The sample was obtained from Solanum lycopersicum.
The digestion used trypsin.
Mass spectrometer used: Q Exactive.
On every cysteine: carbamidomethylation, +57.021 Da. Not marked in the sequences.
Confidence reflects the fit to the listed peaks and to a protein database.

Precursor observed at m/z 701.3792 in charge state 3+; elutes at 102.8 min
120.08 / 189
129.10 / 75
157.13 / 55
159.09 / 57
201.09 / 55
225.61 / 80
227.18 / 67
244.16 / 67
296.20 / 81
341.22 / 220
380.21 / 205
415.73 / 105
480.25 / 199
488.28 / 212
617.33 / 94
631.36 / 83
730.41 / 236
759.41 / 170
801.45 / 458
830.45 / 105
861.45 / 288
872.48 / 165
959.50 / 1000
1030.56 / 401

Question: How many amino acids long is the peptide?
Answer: Residues: 19.

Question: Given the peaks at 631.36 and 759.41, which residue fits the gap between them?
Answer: The match is glutamine (Q): gap 128.05, residue mass 128.06.

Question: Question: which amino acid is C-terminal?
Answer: Arginine (R).

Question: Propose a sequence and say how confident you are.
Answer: RYPTLQAEIASAAIEALER
Probability: 95%

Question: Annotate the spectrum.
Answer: 201.09 = int(AE), 380.21 = b6^2, 415.73 = b7^2, 480.25 = b8^2, 488.28 = y4, 617.33 = y5, 631.36 = b5, 730.41 = y6, 759.41 = b6, 801.45 = y7, 830.45 = b7, 872.48 = y8, 959.50 = b8, 1030.56 = y10

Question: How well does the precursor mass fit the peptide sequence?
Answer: Theory gives m/z 701.3795; the error is then -0.5 ppm.